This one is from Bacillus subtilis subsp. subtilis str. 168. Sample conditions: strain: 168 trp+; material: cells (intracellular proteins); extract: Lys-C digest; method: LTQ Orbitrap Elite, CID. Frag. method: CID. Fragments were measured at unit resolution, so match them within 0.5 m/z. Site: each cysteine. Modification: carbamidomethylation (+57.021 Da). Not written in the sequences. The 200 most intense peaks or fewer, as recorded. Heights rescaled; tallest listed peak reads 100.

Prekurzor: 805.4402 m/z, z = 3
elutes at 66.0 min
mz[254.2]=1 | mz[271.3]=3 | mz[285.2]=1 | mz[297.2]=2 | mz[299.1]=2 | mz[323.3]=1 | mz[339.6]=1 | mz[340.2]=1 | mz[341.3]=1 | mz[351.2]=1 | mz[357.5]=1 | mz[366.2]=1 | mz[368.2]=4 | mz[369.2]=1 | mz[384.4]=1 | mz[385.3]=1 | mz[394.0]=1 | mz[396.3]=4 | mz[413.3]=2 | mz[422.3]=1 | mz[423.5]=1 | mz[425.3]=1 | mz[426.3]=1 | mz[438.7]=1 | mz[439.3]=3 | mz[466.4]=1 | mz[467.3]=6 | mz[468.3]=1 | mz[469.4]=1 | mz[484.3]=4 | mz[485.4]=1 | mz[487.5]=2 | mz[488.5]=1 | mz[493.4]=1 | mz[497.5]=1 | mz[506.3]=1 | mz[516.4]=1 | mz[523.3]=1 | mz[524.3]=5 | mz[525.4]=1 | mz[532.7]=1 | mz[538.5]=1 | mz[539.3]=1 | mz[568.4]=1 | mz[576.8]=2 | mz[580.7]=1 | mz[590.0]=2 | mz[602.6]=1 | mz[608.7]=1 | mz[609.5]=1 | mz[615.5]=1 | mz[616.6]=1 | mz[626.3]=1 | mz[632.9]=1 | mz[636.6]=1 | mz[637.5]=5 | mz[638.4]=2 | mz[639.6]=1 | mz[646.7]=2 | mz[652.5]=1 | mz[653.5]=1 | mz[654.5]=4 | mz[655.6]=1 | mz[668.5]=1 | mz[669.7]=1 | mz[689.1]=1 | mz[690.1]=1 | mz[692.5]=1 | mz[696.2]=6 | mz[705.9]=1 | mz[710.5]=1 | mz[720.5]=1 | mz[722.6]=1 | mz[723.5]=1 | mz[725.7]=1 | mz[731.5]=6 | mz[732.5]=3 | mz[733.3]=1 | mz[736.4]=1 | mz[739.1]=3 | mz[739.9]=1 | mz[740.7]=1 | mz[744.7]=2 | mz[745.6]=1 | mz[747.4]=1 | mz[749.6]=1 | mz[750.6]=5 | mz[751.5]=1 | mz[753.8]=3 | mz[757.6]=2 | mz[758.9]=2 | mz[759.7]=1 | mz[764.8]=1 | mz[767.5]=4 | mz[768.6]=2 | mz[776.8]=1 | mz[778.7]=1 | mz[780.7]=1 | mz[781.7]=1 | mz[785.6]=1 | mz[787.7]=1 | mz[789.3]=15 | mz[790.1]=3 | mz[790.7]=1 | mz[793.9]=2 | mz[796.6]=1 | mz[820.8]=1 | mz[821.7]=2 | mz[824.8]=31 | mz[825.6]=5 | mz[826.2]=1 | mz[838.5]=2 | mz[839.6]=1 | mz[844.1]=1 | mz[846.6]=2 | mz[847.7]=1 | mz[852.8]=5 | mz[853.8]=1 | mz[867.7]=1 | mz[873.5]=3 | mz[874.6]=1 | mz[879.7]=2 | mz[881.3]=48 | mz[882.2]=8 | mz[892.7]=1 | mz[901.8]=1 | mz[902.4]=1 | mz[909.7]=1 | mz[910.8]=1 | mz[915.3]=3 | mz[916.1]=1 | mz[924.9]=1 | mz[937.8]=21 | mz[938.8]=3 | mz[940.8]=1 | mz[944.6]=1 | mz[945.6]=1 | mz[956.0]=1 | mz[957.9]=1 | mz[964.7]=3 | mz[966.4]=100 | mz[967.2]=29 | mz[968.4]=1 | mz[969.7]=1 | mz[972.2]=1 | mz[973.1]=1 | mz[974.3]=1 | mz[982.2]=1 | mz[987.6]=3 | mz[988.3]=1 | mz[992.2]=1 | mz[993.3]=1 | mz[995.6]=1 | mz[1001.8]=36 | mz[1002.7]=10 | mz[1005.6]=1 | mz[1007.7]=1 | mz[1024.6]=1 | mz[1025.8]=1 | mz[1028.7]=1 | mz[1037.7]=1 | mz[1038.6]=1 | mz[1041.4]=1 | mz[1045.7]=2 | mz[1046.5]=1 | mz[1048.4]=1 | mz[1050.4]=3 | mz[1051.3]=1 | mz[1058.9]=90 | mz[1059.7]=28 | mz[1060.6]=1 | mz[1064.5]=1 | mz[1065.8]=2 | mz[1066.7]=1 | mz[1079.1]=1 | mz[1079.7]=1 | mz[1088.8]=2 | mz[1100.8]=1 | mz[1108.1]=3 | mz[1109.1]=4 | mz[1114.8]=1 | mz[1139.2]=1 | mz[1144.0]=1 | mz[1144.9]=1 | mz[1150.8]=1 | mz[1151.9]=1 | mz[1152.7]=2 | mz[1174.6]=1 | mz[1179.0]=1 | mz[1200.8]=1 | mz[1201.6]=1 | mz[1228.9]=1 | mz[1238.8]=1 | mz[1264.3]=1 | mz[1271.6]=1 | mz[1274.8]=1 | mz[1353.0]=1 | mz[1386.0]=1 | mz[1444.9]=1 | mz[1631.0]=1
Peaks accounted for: 731.5 -> y6, 753.8 -> y13(2+), 789.3 -> y14(2+), 824.8 -> y15(2+), 881.3 -> y16(2+), 937.8 -> y17(2+), 966.4 -> y18(2+), 1001.8 -> y19(2+), 1058.9 -> y20(2+), 1108.1 -> y21(2+), 484.3 -> b6, 654.5 -> b8, 767.5 -> b9, 964.7 -> b20(2+), 744.7 -> y13-H2O(2+), 396.3 -> b5-NH3, 467.3 -> b6-NH3, 524.3 -> b7-NH3, 637.5 -> b8-NH3, 750.6 -> b9-NH3, 468.3 -> b6-NH3 M+1, 485.4 -> b6 M+1, 525.4 -> b7-NH3 M+1, 638.4 -> b8-NH3 M+1, 655.6 -> b8 M+1, 732.5 -> y6 M+1, 751.5 -> b9-NH3 M+1, 768.6 -> b9 M+1
Top candidate: AGAVNAGLLAAQILSAFDEDLARK, probability 0.99
Modified residues: none; Formula: C106H176N30O34; Mass error: +0.9 ppm; Backbone bonds with an ion: 11 of 23; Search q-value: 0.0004; Observed mass: 2413.299 Da; Order not fixed by the main ion series: A1-A3, Q12-D18, E19-D20, L21-K24